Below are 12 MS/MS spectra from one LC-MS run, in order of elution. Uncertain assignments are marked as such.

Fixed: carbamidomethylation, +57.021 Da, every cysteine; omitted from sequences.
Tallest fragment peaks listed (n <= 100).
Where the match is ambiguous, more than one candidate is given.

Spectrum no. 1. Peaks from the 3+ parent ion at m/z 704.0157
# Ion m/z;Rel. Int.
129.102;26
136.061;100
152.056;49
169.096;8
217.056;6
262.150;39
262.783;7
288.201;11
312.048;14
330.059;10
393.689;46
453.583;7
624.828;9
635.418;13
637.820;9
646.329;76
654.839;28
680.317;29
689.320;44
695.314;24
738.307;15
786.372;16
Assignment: KKPAPLPPSSS[Phospho]PGPPSQDSR (50%) or KKPAPLPPSS[Phospho]SPGPPSQDSR (20%) or KKPAPLPPS[Phospho]SSPGPPSQDSR (15%)
From protein: MICAL-like protein 1 (MICALL1, Q8N3F8) | Residues: 381-400
Fragment matches (best match):
y2: 262.150
y6: 689.320
y7: 786.372
y7++: 393.689
y14++: 738.307
b2++: 129.102
b6: 635.418

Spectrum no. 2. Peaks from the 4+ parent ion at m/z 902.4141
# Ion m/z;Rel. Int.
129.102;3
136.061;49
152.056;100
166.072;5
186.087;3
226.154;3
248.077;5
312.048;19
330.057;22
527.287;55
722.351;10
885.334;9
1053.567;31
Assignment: GQDTPKPAGQHGSLS[Phospho]PAAAHTAS[Phospho]PEPPTQSGPLTR (20%) or GQDT[Phospho]PKPAGQHGSLSPAAAHTAS[Phospho]PEPPTQSGPLTR (20%) or GQDTPKPAGQHGS[Phospho]LSPAAAHTAS[Phospho]PEPPTQSGPLTR (5%)
Fragment matches (best match):
y10: 1053.567
y10++: 527.287
b2: 186.087
b15-H3PO4++: 722.351

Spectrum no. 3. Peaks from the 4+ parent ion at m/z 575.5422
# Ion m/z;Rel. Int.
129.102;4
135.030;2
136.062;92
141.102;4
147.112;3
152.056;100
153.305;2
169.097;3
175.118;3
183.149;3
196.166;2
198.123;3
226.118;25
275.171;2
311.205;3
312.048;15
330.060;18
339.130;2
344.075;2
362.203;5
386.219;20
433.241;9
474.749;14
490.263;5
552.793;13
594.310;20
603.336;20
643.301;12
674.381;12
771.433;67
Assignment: DKRPLS[Phospho]GPDVGTPQPAGLASGAK (80%) or DKRPLSGPDVGT[Phospho]PQPAGLASGAK (10%)
From protein: Serine/threonine-protein kinase PAK 4 (PAK4, O96013) | Residues: 176-198
Fragment matches (best match):
y1: 147.112
y3: 275.171
y4: 362.203
y5: 433.241
y7: 603.336
y8: 674.381
y9: 771.433
y9++: 386.219
y1-H2O: 129.102
y11-NH3++: 490.263
b2-H2O: 226.118
b9-H3PO4++: 474.749
b11-H3PO4++: 552.793
b12-H2O++: 643.301
internal-PA-CO: 141.102
internal-PA: 169.097

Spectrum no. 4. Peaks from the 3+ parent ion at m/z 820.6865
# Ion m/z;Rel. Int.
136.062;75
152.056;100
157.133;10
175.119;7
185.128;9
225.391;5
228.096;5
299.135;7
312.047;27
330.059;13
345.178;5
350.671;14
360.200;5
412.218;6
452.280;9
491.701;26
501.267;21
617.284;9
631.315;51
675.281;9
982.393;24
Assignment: ALSSAVQASPTS[Phospho]PGGSPSS[Phospho]PSSGQR (35%) or ALSSAVQAS[Phospho]PTSPGGSPSS[Phospho]PSSGQR (20%) or ALSSAVQASPTSPGGS[Phospho]PSS[Phospho]PSSGQR (15%) or ALSS[Phospho]AVQASPTSPGGSPSS[Phospho]PSSGQR (5%)
Fragment matches (best match):
y1: 175.119
y3: 360.200
y6: 631.315
y9: 982.393
y9++: 491.701
b2: 185.128
y7-H3PO4++: 350.671
y14-H3PO4++: 675.281
b5-H2O: 412.218
a2: 157.133
internal-PGGS: 299.135
internal-SSAV: 345.178

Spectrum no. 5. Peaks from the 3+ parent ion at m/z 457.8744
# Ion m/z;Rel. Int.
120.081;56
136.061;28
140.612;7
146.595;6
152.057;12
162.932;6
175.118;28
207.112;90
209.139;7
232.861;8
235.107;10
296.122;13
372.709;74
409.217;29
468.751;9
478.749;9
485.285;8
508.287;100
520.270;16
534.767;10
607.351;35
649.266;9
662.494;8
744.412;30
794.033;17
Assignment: SFT[Phospho]PDHVVYAR (99%)
Calculated mass: 1370.6020 Da | From protein: Caveolae-associated protein 1 (CAVIN1, Q6NZI2) | Residues: 300-310
Fragment matches:
y1: 175.118
y3: 409.217
y4: 508.287
y5: 607.351
y6: 744.412
y6++: 372.709
y8++: 478.749
b2: 235.107
y9-H3PO4++: 520.270
a2: 207.112
imm F: 120.081

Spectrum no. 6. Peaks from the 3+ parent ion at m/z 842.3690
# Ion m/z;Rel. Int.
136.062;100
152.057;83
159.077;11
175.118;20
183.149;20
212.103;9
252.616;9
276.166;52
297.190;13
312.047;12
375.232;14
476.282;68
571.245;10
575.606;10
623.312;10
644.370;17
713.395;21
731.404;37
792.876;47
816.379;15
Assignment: ASASGSGAQVGGPIS[Phospho]SGSSASS[Phospho]VTVTR (25%) or ASASGSGAQVGGPISS[Phospho]GSSASS[Phospho]VTVTR (20%) or ASASGSGAQVGGPISSGS[Phospho]SASS[Phospho]VTVTR (20%) or ASASGSGAQVGGPISSGSS[Phospho]ASS[Phospho]VTVTR (15%)
Fragment matches (best match):
y1: 175.118
y2: 276.166
y3: 375.232
y4: 476.282
b2: 159.077
b10: 816.379
y6-H3PO4: 644.370
y7-H3PO4: 731.404
b3-H2O: 212.103
b8-H2O: 571.245

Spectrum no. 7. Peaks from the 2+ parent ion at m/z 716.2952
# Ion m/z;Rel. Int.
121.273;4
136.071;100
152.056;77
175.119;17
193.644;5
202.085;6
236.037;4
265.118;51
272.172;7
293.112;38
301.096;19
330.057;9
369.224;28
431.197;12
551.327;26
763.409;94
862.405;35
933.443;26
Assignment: YEYDPDIS[Phospho]PPR (99%)
Calculated mass: 1430.5755 Da | From protein: BUD13 homolog (BUD13, Q9BRD0) | Residues: 318-328
Fragment matches:
y1: 175.119
y2: 272.172
y3: 369.224
y7++: 431.197
b2: 293.112
y5-H3PO4: 551.327
y7-H3PO4: 763.409
a2: 265.118

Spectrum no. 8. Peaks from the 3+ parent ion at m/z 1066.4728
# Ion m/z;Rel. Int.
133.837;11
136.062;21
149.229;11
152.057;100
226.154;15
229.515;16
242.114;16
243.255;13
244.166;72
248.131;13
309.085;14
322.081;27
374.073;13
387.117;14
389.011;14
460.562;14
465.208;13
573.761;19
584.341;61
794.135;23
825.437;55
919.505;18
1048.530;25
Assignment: TNLTSQSSTTNLPGSPGS[Phospho]PGSPGS[Phospho]PGSPGSVPK (15%) or TNLTSQSSTTNLPGS[Phospho]PGSPGSPGS[Phospho]PGSPGSVPK (10%) or TNLTSQSSTTNLPGSPGSPGS[Phospho]PGS[Phospho]PGSPGSVPK (10%)
Fragment matches (best match):
y2: 244.166
y6: 584.341
y9: 825.437
y12++: 573.761
y2-H2O: 226.154
y12-H3PO4: 1048.530
internal-PGS: 242.114
internal-PGS[Phospho]: 322.081

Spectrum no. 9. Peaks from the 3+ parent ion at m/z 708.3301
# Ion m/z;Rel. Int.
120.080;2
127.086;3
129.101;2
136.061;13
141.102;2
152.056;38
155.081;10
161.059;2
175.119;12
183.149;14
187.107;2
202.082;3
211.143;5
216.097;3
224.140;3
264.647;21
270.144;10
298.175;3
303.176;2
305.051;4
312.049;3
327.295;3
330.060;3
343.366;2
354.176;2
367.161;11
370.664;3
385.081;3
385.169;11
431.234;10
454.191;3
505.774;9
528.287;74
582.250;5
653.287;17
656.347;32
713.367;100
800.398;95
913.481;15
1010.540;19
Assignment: SSIDSQAS[Phospho]LSGPLSGGAPGAGAR (25%) or S[Phospho]SIDSQASLSGPLSGGAPGAGAR (25%) or SS[Phospho]IDSQASLSGPLSGGAPGAGAR (20%) or SSIDSQASLS[Phospho]GPLSGGAPGAGAR (10%)
Fragment matches (best match):
y1: 175.119
y3: 303.176
y5: 431.234
y6: 528.287
y6++: 264.647
y8: 656.347
y9: 713.367
y10: 800.398
y11: 913.481
y12: 1010.540
y12++: 505.774
b3-H2O: 270.144
b4-H2O: 385.169
internal-GP-CO: 127.086
internal-GP: 155.081
internal-PL-CO: 183.149
internal-SGG: 202.082
internal-PL: 211.143
internal-SQ: 216.097
internal-PLS: 298.175
internal-PGAGA: 354.176

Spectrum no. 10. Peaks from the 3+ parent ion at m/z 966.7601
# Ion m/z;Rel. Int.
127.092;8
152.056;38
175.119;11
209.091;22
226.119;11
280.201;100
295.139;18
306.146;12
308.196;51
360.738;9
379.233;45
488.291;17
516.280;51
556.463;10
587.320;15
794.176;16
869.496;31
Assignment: [Gln->pyro-Glu]-QPPPLAPQS[Phospho]PQGGVM[Oxidation]GGSNSNQQQQMR (25%) or [Gln->pyro-Glu]-QPPPLAPQSPQGGVM[Oxidation]GGSNS[Phospho]NQQQQMR (15%) or [Gln->pyro-Glu]-QPPPLAPQS[Phospho]PQGGVMGGSNSNQQQQM[Oxidation]R (10%) or [Gln->pyro-Glu]-QPPPLAPQSPQGGVM[Oxidation]GGS[Phospho]NSNQQQQMR (10%)
Fragment matches (best match):
y1: 175.119
b2: 209.091
b3: 306.146
b5: 516.280
b6: 587.320
internal-PPL: 308.196
internal-PPLA: 379.233

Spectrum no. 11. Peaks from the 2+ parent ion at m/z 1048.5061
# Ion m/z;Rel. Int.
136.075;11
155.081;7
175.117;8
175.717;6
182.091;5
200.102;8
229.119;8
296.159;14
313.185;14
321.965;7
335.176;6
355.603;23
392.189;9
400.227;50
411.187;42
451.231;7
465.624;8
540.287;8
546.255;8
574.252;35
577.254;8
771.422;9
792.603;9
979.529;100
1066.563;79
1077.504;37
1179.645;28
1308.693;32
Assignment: QALDYVELSPLTQAS[Phospho]PQR (98%)
Calculated mass: 2094.9987 Da | From protein: TRIO and F-actin-binding protein (TRIOBP, Q9H2D6) | Residues: 1941-1958
Fragment matches:
y1: 175.117
y3: 400.227
y9: 1077.504
b2: 200.102
b3: 313.185
y5-H3PO4: 540.287
y9-H3PO4: 979.529
y10-H3PO4: 1066.563
y11-H3PO4: 1179.645
y12-H3PO4: 1308.693
b2-H2O: 182.091
b3-NH3: 296.159
b4-NH3: 411.187
b5-NH3: 574.252
internal-LD: 229.119
imm Y: 136.075

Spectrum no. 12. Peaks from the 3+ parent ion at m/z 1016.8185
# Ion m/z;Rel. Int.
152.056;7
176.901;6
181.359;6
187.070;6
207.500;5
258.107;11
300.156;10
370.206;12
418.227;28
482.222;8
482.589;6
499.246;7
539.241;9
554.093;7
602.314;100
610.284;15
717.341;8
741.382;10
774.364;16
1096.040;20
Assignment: EGLEQALPSGKPSS[Phospho]PVELDLFGDPSPSSK (60%) or EGLEQALPS[Phospho]GKPSSPVELDLFGDPSPSSK (15%) or EGLEQALPSGKPS[Phospho]SPVELDLFGDPSPSSK (15%)
From protein: Epsin-3 (EPN3, Q9H201) | Residues: 436-464
Fragment matches (best match):
y4: 418.227
y6: 602.314
y7: 717.341
y8: 774.364
b2: 187.070
b3: 300.156
b7: 741.382
b5-H2O: 539.241
b6-H2O: 610.284
internal-EQ: 258.107
internal-PSGK: 370.206

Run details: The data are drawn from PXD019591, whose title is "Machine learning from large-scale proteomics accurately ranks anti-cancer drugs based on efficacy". Sample from Homo sapiens. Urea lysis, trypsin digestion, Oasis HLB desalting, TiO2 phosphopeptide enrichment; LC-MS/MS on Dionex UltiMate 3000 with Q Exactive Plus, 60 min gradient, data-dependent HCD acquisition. Sample conditions: material: cancer cell line. The peptides result from digestion with trypsin. Mass spectrometer used: Q Exactive Plus.